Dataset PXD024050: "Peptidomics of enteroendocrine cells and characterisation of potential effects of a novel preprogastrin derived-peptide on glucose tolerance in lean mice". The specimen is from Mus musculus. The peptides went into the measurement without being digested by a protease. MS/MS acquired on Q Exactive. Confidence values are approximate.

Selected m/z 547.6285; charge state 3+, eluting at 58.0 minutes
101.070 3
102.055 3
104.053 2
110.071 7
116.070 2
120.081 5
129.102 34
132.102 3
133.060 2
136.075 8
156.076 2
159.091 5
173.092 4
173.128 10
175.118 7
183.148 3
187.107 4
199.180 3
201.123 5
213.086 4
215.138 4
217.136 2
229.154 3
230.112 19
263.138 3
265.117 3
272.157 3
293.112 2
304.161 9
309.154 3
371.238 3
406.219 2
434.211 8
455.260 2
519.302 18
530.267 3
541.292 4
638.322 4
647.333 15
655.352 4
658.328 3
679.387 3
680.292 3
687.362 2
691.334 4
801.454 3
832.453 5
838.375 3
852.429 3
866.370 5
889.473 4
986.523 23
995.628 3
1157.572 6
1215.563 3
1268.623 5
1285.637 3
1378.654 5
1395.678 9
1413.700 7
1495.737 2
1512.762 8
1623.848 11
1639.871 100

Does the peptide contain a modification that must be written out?
None to report.

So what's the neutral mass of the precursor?
1639.864 Da, found by subtracting 1.00728 from the m/z and multiplying the difference by 3.

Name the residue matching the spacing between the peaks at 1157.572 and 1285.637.
The gap equals 128.065 and corresponds to glutamine (Q), which has a residue mass of 128.059.

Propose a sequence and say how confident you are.
KVQQGNPGGKTLEER (prob. 99%)

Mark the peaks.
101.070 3 imm. Q
102.055 3 imm. E
104.053 2 unknown
110.071 7 unknown
116.070 2 unknown
120.081 5 unknown
129.102 34 unknown
132.102 3 unknown
133.060 2 unknown
136.075 8 unknown
156.076 2 unknown
159.091 5 unknown
173.092 4 unknown
173.128 10 unknown
175.118 7 y1
183.148 3 unknown
187.107 4 unknown
199.180 3 unknown
201.123 5 unknown
213.086 4 unknown
215.138 4 unknown
217.136 2 unknown
229.154 3 unknown
230.112 19 unknown
263.138 3 unknown
265.117 3 unknown
272.157 3 unknown
293.112 2 unknown
304.161 9 y2
309.154 3 unknown
371.238 3 unknown
406.219 2 unknown
434.211 8 unknown
455.260 2 unknown
519.302 18 unknown
530.267 3 unknown
541.292 4 unknown
638.322 4 b6-17
647.333 15 y5
655.352 4 b6
658.328 3 unknown
679.387 3 unknown
680.292 3 unknown
687.362 2 unknown
691.334 4 unknown
801.454 3 unknown
832.453 5 y7
838.375 3 unknown
852.429 3 unknown
866.370 5 unknown
889.473 4 y8
986.523 23 y9
995.628 3 unknown
1157.572 6 y11
1215.563 3 unknown
1268.623 5 y12-17
1285.637 3 y12
1378.654 5 unknown
1395.678 9 y13-18
1413.700 7 y13
1495.737 2 y14-17
1512.762 8 y14
1623.848 11 unknown
1639.871 100 unknown

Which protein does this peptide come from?
Lipoma-preferred partner homolog (Lpp, Q8BFW7), residues 100 to 114.

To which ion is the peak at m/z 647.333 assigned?
The annotation at m/z 647.333 is y5, which stands for the last 5 residues (TLEER), charge 1+.

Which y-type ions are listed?
y1, y2, y5, y7, y8, y9, y11, y12, y13 and y14.

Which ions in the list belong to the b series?
b6.